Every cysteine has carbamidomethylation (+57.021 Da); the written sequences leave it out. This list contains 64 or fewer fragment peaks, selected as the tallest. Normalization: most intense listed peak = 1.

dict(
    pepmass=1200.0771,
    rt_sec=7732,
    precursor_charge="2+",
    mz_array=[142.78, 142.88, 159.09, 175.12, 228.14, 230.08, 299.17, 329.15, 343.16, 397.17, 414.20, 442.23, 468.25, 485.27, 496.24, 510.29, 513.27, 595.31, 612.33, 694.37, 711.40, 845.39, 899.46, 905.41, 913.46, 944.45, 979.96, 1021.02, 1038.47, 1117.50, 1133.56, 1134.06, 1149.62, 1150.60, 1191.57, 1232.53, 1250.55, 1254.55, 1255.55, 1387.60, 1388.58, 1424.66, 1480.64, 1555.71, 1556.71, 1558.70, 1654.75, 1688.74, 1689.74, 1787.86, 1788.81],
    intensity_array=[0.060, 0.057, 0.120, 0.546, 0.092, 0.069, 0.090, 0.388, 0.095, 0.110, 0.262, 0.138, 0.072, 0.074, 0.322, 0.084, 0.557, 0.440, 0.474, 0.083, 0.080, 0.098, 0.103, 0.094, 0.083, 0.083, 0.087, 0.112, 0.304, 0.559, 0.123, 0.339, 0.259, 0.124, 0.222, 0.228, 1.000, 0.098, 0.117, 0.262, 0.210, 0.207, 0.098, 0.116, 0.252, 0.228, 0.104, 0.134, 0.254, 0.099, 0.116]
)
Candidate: VDNLAVVMGLHPDYFTSFW(diox)R (0.80) / none of these (0.20)
Neutral mass: 2398.140 Da
Explained peaks: y1 175.12; y7 1038.47; y9 1250.55; y10 1387.60; y13 1688.74; y14 1787.86; b3 329.15; b4 442.23; b5 513.27; b6 612.33; b7 711.40; b9 899.46; b11 1149.62; y9-H2O 1232.53; b5-NH3 496.24; b6-NH3 595.31; b7-NH3 694.37; precursor-NH3++ 1191.57; int NL 228.14; int DN 230.08; int NLA 299.17; int DNL 343.16; int DNLA 414.20; Imm-W 159.09; y13 13C 1689.74

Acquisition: Sample species: Homo sapiens. Enzyme: trypsin. MS2 spectra: HCD, acquired on Orbitrap Fusion.